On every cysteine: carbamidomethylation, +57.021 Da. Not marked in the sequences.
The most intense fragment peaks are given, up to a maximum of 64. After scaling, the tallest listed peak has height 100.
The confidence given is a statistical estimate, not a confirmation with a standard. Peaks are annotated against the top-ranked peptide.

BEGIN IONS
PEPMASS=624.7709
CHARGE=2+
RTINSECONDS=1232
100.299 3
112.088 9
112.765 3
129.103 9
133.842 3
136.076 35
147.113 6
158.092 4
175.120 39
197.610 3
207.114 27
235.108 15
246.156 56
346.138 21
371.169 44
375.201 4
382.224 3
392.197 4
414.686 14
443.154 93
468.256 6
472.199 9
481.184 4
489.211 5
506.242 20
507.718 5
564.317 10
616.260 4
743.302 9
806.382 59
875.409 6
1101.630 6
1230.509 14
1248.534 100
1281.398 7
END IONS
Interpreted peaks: 175.12 (y1), 246.16 (y2), 375.20 (y3), 506.24 (y4), 806.38 (y7), 472.20 (y8 2+), 507.72 (y9 2+), 235.11 (b2), 443.15 (b4), 743.30 (b7), 158.09 (y1-NH3), 489.21 (y4-NH3), 207.11 (a2), 616.26 (parent-NH3 2+), 1248.53 (parent), 112.09 (imm. R-NH3), 136.08 (imm. Y)
Best hit: AYADGKDMEAR with a sodium ion in place of a proton (+21.982 Da); the site is not settled
Confidence in the match: highly likely, 90%
Observed mass: 1247.527 Da

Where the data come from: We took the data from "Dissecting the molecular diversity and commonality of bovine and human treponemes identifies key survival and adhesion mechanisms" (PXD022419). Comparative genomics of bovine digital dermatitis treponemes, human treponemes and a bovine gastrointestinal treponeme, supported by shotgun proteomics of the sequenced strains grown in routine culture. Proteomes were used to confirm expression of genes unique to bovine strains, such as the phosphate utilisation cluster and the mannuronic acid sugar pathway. Recorded for this sample: material: cell pellet. Proteolytic enzyme: trypsin. The spectra were recorded on Q Exactive.